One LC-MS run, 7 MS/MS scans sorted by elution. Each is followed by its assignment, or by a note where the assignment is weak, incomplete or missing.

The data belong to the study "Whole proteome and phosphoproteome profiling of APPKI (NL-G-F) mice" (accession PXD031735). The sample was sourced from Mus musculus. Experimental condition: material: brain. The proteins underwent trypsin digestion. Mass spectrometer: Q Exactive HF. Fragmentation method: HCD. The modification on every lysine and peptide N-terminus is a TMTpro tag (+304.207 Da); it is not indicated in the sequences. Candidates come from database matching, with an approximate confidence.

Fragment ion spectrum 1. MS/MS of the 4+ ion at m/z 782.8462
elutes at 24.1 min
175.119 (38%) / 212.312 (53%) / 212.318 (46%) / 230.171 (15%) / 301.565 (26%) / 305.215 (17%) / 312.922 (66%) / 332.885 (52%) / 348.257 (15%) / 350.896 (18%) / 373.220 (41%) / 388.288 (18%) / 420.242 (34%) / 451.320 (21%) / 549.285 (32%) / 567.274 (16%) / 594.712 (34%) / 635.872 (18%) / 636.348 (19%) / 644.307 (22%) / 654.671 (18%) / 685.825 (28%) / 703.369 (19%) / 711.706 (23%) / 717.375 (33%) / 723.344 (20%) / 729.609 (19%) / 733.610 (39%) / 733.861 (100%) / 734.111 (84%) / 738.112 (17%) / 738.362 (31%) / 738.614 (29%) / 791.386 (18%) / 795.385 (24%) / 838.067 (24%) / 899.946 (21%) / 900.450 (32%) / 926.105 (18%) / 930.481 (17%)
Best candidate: DEPSRDEPSQEAERAPS[+79.9663]QPPS[+79.9663]PTR at M+1, 45%; or DEPSRDEPSQEAERAPS[+79.9663]Q[+0.9840]PPS[+79.9663]PTR, 15%; or DEPSRDEPS[+79.9663]QEAERAPSQPPS[+79.9663]PTR at M+1, 10%; or DEPS[+79.9663]RDEPSQEAERAPSQPPS[+79.9663]PTR at M+1, 5%; or anything else, 25%
Ions assigned under the best match:
175.119 (38%) y_1 / 212.312 (53%) ? / 212.318 (46%) ? / 230.171 (15%) ? / 301.565 (26%) ? / 305.215 (17%) tag ion / 312.922 (66%) ? / 332.885 (52%) ? / 348.257 (15%) ? / 350.896 (18%) ? / 373.220 (41%) y_3 / 388.288 (18%) ? / 420.242 (34%) b_1 / 451.320 (21%) ? / 549.285 (32%) b_2 / 567.274 (16%) b_7++ / 594.712 (34%) ? / 635.872 (18%) ? / 636.348 (19%) y_6-H3PO4 / 644.307 (22%) b_14+++ / 654.671 (18%) ? / 685.825 (28%) ? / 703.369 (19%) ? / 711.706 (23%) ? / 717.375 (33%) ? / 723.344 (20%) b_10++ / 729.609 (19%) ? / 733.610 (39%) ? / 733.861 (100%) ? / 734.111 (84%) ? / 738.112 (17%) ? / 738.362 (31%) ? / 738.614 (29%) ? / 791.386 (18%) ? / 795.385 (24%) ? / 838.067 (24%) ? / 899.946 (21%) ? / 900.450 (32%) ? / 926.105 (18%) ? / 930.481 (17%) ?

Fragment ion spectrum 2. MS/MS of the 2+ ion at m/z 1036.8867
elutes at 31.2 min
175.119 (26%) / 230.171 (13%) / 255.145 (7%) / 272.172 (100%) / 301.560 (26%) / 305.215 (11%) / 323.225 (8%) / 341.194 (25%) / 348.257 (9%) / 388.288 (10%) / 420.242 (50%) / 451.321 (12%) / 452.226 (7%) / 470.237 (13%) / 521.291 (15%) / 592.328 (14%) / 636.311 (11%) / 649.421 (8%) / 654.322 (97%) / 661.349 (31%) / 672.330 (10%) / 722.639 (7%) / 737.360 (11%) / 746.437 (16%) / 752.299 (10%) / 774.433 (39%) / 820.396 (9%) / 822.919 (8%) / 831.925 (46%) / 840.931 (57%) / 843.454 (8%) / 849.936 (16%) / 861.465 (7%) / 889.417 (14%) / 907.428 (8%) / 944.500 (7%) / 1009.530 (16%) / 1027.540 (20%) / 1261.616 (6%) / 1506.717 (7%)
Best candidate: DTAS[+79.9663]LST[+79.9663]T[+79.9663]PSES[+79.9663]PR, 75%; or DTASLS[+79.9663]T[+79.9663]T[+79.9663]PSES[+79.9663]PR, 10%; or DTAS[+79.9663]LS[+79.9663]TT[+79.9663]PSES[+79.9663]PR, 5%
The fragments leave the site open.
Ions assigned under the best match:
175.119 (26%) y_1 / 230.171 (13%) ? / 255.145 (7%) y_2-NH3 / 272.172 (100%) y_2 / 301.560 (26%) ? / 305.215 (11%) tag ion / 323.225 (8%) ? / 341.194 (25%) y_3-H3PO4 / 348.257 (9%) ? / 388.288 (10%) ? / 420.242 (50%) b_1 / 451.321 (12%) ? / 452.226 (7%) ? / 470.237 (13%) y_4-H3PO4 / 521.291 (15%) b_2 / 592.328 (14%) b_3 / 636.311 (11%) ? / 649.421 (8%) ? / 654.322 (97%) y_6-H3PO4 / 661.349 (31%) b_4-H3PO4 / 672.330 (10%) ? / 722.639 (7%) ? / 737.360 (11%) ? / 746.437 (16%) ? / 752.299 (10%) y_6 / 774.433 (39%) b_5-H3PO4 / 820.396 (9%) ? / 822.919 (8%) ? / 831.925 (46%) ? / 840.931 (57%) ? / 843.454 (8%) ? / 849.936 (16%) ? / 861.465 (7%) b_6-H3PO4 / 889.417 (14%) ? / 907.428 (8%) ? / 944.500 (7%) ? / 1009.530 (16%) ? / 1027.540 (20%) ? / 1261.616 (6%) ? / 1506.717 (7%) ?

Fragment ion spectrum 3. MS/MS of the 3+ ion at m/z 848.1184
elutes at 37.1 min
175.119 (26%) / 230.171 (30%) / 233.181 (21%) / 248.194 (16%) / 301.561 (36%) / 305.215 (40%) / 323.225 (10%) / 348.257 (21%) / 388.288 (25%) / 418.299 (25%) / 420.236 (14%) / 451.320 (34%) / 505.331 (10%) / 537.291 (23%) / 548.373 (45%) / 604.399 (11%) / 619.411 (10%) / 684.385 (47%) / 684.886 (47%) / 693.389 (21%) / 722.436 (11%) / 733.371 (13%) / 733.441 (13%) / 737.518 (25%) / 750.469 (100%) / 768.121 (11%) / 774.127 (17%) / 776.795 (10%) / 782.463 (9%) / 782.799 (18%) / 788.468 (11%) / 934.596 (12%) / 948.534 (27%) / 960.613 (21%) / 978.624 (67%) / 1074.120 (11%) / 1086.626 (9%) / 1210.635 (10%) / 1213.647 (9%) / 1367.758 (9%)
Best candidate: KGTT[+79.9663]PPRS[+79.9663]PESSPK at M+1, 80%; or anything else, 20%
Ions assigned:
175.119 (26%) ? / 230.171 (30%) ? / 233.181 (21%) ? / 248.194 (16%) ? / 301.561 (36%) ? / 305.215 (40%) tag ion / 323.225 (10%) ? / 348.257 (21%) ? / 388.288 (25%) ? / 418.299 (25%) ? / 420.236 (14%) ? / 451.320 (34%) y_1 / 505.331 (10%) ? / 537.291 (23%) ? / 548.373 (45%) y_2 / 604.399 (11%) ? / 619.411 (10%) ? / 684.385 (47%) y_10-H3PO4++ / 684.886 (47%) y_10-H3PO4++ iso1 / 693.389 (21%) ? / 722.436 (11%) y_4 / 733.371 (13%) y_10++ / 733.441 (13%) ? / 737.518 (25%) b_1 / 750.469 (100%) ? / 768.121 (11%) ? / 774.127 (17%) ? / 776.795 (10%) ? / 782.463 (9%) ? / 782.799 (18%) ? / 788.468 (11%) ? / 934.596 (12%) ? / 948.534 (27%) y_6 / 960.613 (21%) ? / 978.624 (67%) b_4-H3PO4 / 1074.120 (11%) ? / 1086.626 (9%) ? / 1210.635 (10%) ? / 1213.647 (9%) ? / 1367.758 (9%) y_10-H3PO4

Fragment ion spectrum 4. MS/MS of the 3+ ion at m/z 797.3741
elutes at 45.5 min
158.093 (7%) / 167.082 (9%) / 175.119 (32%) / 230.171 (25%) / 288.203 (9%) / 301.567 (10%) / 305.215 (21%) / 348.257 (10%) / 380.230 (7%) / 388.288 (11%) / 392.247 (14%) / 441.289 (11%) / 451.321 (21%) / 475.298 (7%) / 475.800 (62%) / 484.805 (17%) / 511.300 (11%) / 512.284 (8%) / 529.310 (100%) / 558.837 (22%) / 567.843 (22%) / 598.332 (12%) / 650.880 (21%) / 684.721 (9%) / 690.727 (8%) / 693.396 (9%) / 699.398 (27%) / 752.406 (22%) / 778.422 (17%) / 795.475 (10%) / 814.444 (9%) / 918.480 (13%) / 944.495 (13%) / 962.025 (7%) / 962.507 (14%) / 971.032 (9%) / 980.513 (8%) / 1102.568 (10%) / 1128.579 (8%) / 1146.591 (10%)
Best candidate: SGKS[+79.9663]PS[+79.9663]PS[+79.9663]PTSPGSLR, 25%; or SGKS[+79.9663]PS[+79.9663]PSPTS[+79.9663]PGSLR, 20%; or SGKS[+79.9663]PSPS[+79.9663]PTS[+79.9663]PGSLR, 15%; or SGKSPS[+79.9663]PS[+79.9663]PTS[+79.9663]PGSLR, 15%; or anything else, 25%
The fragments leave the site open.
Ions assigned under the best match:
158.093 (7%) y_1-NH3 / 167.082 (9%) ? / 175.119 (32%) y_1 / 230.171 (25%) ? / 288.203 (9%) y_2 / 301.567 (10%) ? / 305.215 (21%) tag ion / 348.257 (10%) ? / 380.230 (7%) ? / 388.288 (11%) ? / 392.247 (14%) b_1 / 441.289 (11%) b_3++ / 451.321 (21%) ? / 475.298 (7%) ? / 475.800 (62%) b_4-H3PO4++ / 484.805 (17%) ? / 511.300 (11%) y_5-H2O / 512.284 (8%) y_5-NH3 / 529.310 (100%) y_5 / 558.837 (22%) ? / 567.843 (22%) ? / 598.332 (12%) y_6-H2O / 650.880 (21%) ? / 684.721 (9%) ? / 690.727 (8%) ? / 693.396 (9%) ? / 699.398 (27%) ? / 752.406 (22%) ? / 778.422 (17%) ? / 795.475 (10%) ? / 814.444 (9%) y_8 / 918.480 (13%) ? / 944.495 (13%) ? / 962.025 (7%) ? / 962.507 (14%) ? / 971.032 (9%) ? / 980.513 (8%) y_10-H3PO4 / 1102.568 (10%) ? / 1128.579 (8%) ? / 1146.591 (10%) ?

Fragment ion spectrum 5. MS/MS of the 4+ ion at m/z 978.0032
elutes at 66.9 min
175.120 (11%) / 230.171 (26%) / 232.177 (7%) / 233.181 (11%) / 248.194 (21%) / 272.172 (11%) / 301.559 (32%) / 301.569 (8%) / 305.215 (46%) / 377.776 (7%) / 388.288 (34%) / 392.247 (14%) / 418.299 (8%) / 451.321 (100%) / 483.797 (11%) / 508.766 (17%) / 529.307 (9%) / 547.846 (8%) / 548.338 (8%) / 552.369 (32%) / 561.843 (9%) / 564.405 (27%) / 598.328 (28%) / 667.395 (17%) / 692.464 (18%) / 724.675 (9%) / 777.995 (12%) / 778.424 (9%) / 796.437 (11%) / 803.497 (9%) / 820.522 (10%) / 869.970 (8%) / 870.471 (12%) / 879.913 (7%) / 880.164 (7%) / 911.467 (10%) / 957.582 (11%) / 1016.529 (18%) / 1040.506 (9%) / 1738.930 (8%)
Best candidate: SHS[+79.9663]PTHT[+79.9663]PTPETKPPTEDELHQQIK at M+1, 55%; or SHS[+79.9663]PTHTPT[+79.9663]PETKPPTEDELHQQIK at M+1, 25%; or anything else, 20%
The fragments leave the site open.
Ions assigned under the best match:
175.120 (11%) ? / 230.171 (26%) ? / 232.177 (7%) ? / 233.181 (11%) ? / 248.194 (21%) ? / 272.172 (11%) ? / 301.559 (32%) ? / 301.569 (8%) ? / 305.215 (46%) tag ion / 377.776 (7%) ? / 388.288 (34%) ? / 392.247 (14%) b_1 / 418.299 (8%) ? / 451.321 (100%) y_1 / 483.797 (11%) ? / 508.766 (17%) ? / 529.307 (9%) b_2 / 547.846 (8%) ? / 548.338 (8%) ? / 552.369 (32%) ? / 561.843 (9%) ? / 564.405 (27%) y_2 / 598.328 (28%) b_3-H3PO4 / 667.395 (17%) ? / 692.464 (18%) y_3 / 724.675 (9%) ? / 777.995 (12%) ? / 778.424 (9%) ? / 796.437 (11%) b_5-H3PO4 / 803.497 (9%) y_4-NH3 / 820.522 (10%) y_4 / 869.970 (8%) y_12++ / 870.471 (12%) y_12++ iso1 / 879.913 (7%) ? / 880.164 (7%) ? / 911.467 (10%) ? / 957.582 (11%) y_5 / 1016.529 (18%) ? / 1040.506 (9%) ? / 1738.930 (8%) y_12

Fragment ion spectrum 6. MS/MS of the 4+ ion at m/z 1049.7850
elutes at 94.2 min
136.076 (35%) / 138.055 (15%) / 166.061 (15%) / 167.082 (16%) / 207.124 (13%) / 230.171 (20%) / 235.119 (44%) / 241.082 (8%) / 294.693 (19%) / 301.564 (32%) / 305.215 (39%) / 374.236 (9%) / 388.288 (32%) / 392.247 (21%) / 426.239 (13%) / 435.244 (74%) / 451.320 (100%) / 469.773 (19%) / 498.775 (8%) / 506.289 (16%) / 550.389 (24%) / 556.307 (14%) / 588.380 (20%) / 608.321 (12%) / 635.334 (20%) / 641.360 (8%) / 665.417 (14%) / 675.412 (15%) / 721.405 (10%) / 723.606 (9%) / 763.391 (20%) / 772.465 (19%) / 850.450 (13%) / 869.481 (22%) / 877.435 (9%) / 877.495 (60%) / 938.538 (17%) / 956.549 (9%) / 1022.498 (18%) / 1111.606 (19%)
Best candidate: SSELEGDT[+79.9663]ITLKPRPSADLTNSSAPS[+79.9663]PSHK at M+1, 20%; or SSELEGDTITLKPRPS[+79.9663]ADLTNSSAPS[+79.9663]PSHK at M+1, 10%; or SSELEGDTIT[+79.9663]LKPRPSADLTNSSAPS[+79.9663]PSHK at M+1, 10%; or SSELEGDTITLKPRPSADLTNS[+79.9663]SAPS[+79.9663]PSHK at M+1, 10%; or anything else, 50%
The fragments leave the site open.
Ions assigned under the best match:
136.076 (35%) ? / 138.055 (15%) ? / 166.061 (15%) ? / 167.082 (16%) ? / 207.124 (13%) ? / 230.171 (20%) ? / 235.119 (44%) ? / 241.082 (8%) ? / 294.693 (19%) y_2++ / 301.564 (32%) ? / 305.215 (39%) tag ion / 374.236 (9%) ? / 388.288 (32%) ? / 392.247 (21%) b_1 / 426.239 (13%) ? / 435.244 (74%) ? / 451.320 (100%) y_1 / 469.773 (19%) y_6-H3PO4++ / 498.775 (8%) ? / 506.289 (16%) ? / 550.389 (24%) ? / 556.307 (14%) ? / 588.380 (20%) y_2 / 608.321 (12%) b_3 / 635.334 (20%) ? / 641.360 (8%) ? / 665.417 (14%) ? / 675.412 (15%) y_3 / 721.405 (10%) b_4 / 723.606 (9%) ? / 763.391 (20%) ? / 772.465 (19%) y_4 / 850.450 (13%) b_5 / 869.481 (22%) ? / 877.435 (9%) ? / 877.495 (60%) ? / 938.538 (17%) y_6-H3PO4 / 956.549 (9%) ? / 1022.498 (18%) b_7 / 1111.606 (19%) ?

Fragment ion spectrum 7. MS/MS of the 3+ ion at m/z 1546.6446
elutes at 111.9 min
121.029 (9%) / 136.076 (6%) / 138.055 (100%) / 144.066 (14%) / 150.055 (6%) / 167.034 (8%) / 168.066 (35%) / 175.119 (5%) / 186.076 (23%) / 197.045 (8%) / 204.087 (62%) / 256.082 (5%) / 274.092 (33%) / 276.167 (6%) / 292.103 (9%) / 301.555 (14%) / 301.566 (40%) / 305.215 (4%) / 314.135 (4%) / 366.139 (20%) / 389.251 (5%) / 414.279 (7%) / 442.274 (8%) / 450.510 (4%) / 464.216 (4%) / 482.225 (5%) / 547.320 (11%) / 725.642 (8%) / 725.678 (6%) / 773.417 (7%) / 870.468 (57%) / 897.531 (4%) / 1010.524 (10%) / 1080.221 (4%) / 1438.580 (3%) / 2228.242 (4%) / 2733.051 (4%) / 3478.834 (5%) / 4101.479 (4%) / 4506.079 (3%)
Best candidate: HTS[+79.9663]DYEDTDTEGGAYTDQELDETLNDEVGT[+79.9663]PPESAITR at M+2, 10%; or HTSDY[+79.9663]EDTDTEGGAYTDQELDETLNDEVGT[+79.9663]PPESAITR at M+2, 10%; or HT[+79.9663]SDYEDTDTEGGAYTDQELDETLNDEVGT[+79.9663]PPESAITR at M+2, 5%; or HTSDYEDT[+79.9663]DTEGGAYTDQELDETLNDEVGT[+79.9663]PPESAITR at M+2, 5%; or anything else, 70%
The fragments leave the site open.
Ions assigned under the best match:
121.029 (9%) ? / 136.076 (6%) Y immonium / 138.055 (100%) ? / 144.066 (14%) ? / 150.055 (6%) ? / 167.034 (8%) ? / 168.066 (35%) ? / 175.119 (5%) y_1 / 186.076 (23%) ? / 197.045 (8%) ? / 204.087 (62%) ? / 256.082 (5%) ? / 274.092 (33%) ? / 276.167 (6%) y_2 / 292.103 (9%) ? / 301.555 (14%) ? / 301.566 (40%) ? / 305.215 (4%) tag ion / 314.135 (4%) internal PES / 366.139 (20%) ? / 389.251 (5%) y_3 / 414.279 (7%) a_1 / 442.274 (8%) b_1 / 450.510 (4%) ? / 464.216 (4%) ? / 482.225 (5%) internal PPESA / 547.320 (11%) y_5 / 725.642 (8%) ? / 725.678 (6%) ? / 773.417 (7%) y_7 / 870.468 (57%) y_8 / 897.531 (4%) ? / 1010.524 (10%) y_10-H3PO4 / 1080.221 (4%) ? / 1438.580 (3%) ? / 2228.242 (4%) ? / 2733.051 (4%) ? / 3478.834 (5%) ? / 4101.479 (4%) ? / 4506.079 (3%) ?